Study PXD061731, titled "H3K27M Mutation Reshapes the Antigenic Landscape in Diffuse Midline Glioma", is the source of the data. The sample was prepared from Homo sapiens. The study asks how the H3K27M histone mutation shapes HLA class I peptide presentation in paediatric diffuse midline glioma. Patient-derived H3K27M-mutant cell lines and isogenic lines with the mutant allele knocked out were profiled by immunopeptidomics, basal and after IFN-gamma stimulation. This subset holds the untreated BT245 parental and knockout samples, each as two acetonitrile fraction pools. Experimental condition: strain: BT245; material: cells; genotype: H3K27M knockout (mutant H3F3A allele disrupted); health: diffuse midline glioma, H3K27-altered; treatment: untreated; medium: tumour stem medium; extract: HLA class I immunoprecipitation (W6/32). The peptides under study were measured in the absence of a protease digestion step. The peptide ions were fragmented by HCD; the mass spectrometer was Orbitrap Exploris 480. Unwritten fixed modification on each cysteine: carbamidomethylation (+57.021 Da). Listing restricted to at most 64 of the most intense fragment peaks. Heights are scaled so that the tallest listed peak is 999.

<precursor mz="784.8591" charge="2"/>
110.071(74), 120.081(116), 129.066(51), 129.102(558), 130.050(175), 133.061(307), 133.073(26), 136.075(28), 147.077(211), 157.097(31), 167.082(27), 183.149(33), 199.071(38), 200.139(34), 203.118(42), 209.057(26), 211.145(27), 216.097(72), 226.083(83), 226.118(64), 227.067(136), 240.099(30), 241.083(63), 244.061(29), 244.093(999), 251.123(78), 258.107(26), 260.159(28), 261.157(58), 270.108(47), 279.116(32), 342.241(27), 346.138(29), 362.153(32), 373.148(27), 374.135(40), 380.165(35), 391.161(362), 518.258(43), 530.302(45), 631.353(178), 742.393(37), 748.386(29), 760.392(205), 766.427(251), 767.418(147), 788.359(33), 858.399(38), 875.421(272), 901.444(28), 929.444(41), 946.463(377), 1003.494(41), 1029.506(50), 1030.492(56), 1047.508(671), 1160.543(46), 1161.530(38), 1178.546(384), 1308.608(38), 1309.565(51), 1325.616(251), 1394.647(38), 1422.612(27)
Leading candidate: DQFMTADETRNLQ (firm, 99%)
Mods: none; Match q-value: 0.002; Protein match: CD44 antigen (CD44, P16070); Residues: 722-734
Peak identities: 147.077 [y_1+] | 260.159 [y_2+] | 530.302 [y_4+] | 631.353 [y_5+] | 760.392 [y_6+] | 875.421 [y_7+] | 946.463 [y_8+] | 1047.508 [y_9+] | 1178.546 [y_10+] | 1325.616 [y_11+] | 244.093 [b_2+] | 391.161 [b_3+] | 129.066 [y_1-H2O+] | 130.050 [y_1-NH3+] | 858.399 [y_7-NH3+] | 1029.506 [y_9-H2O+] | 1160.543 [y_10-H2O+] | 1161.530 [y_10-NH3+] | 226.083 [b_2-H2O+] | 227.067 [b_2-NH3+] | 373.148 [b_3-H2O+] | 374.135 [b_3-NH3+] | 216.097 [a_2+] | 251.123 [internal FM-CO] | 279.116 [internal FM] | 362.153 [internal FMT-H2O] | 380.165 [internal FMT] | 120.081 [Imm-F]